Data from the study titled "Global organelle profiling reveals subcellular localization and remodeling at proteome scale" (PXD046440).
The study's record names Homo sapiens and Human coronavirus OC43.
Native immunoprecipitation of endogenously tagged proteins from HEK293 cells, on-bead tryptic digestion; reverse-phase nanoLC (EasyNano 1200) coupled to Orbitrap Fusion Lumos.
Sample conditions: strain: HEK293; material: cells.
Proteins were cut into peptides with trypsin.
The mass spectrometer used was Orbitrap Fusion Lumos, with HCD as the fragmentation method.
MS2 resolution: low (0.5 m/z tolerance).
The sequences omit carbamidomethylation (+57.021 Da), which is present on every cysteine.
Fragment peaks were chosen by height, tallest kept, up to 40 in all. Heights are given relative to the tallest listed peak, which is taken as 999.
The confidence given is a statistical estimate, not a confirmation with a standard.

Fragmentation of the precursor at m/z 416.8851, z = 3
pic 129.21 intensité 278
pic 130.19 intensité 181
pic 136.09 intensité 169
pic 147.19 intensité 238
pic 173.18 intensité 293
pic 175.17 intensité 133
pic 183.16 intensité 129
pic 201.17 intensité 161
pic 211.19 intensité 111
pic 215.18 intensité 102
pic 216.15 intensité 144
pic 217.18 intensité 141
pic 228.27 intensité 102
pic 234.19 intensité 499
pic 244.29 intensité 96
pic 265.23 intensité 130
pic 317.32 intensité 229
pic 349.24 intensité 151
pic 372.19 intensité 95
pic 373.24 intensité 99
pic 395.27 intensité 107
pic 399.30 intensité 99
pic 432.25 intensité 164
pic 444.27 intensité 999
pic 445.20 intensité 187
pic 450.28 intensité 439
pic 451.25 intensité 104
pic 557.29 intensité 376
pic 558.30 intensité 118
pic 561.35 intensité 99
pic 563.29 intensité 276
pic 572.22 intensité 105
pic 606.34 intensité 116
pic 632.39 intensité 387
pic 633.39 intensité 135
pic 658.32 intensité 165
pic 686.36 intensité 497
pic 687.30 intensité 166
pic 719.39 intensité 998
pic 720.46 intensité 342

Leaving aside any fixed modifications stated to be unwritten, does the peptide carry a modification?
No, none.

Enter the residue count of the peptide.
It has 11 residues.

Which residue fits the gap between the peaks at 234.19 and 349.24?
Gap: 115.05 | Match: aspartate (D) | Residue mass: 115.03

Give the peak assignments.
y1 +K = 147.19 | y2 +S = 234.19 | y3 +D = 349.24 | y3²⁺ = 175.17 | y4 +T = 450.28 | y5 +I = 563.29 | b2 +AR = 228.27 | b4 +TD = 444.27 | b5 +L = 557.29 | b6 +E = 686.36 | y2-H2O = 216.15 | y4-H2O = 432.25 | b2-NH3 = 211.19 | b4 isotope = 445.20 | y4 isotope = 451.25 | b5 isotope = 558.30 | b6 isotope = 687.30

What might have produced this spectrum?
ARTDLEITDSK - 0.99

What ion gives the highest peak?
The ion b4 accounts for m/z 444.27: the first 4 residues (ARTD), charge 1+.

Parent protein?
Phosphatidylinositol 4-phosphate 3-kinase C2 domain-containing subunit alpha (PIK3C2A, O00443, Homo sapiens), residues 242 to 252.

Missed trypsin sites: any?
Missed sites: 1, after R2.

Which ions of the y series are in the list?
y1, y2, y3, y4 and y5.